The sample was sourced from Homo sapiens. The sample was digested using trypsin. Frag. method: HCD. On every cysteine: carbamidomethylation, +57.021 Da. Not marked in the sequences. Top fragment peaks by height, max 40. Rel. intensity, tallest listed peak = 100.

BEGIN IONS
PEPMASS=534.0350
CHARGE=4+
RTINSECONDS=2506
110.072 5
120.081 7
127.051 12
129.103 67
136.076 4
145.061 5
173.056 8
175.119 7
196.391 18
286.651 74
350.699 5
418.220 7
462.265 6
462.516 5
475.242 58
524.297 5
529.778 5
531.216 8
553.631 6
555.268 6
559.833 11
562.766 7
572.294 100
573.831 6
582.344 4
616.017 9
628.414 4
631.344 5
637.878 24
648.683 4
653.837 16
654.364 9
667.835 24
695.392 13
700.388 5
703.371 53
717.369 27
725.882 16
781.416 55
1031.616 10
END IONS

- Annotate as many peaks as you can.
  145.061 a2; 173.056 b2; 175.119 y1; 286.651 y5 2+; 350.699 y6 2+; 418.220 y3; 462.265 y16 4+; 462.516 y16 4+ iso1; 475.242 y4; 529.778 p-NH3 4+; 531.216 b5; 553.631 b15 3+; 555.268 y5-NH3; 562.766 b10 2+; 572.294 y5; 616.017 y16 3+; 654.364 y17 3+; 667.835 b12 2+; 700.388 y6; 717.369 b13 2+; 781.416 b14 2+

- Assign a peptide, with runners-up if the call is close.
  - GDDSRPGPWRPLVKPGGWR (confidence 99%)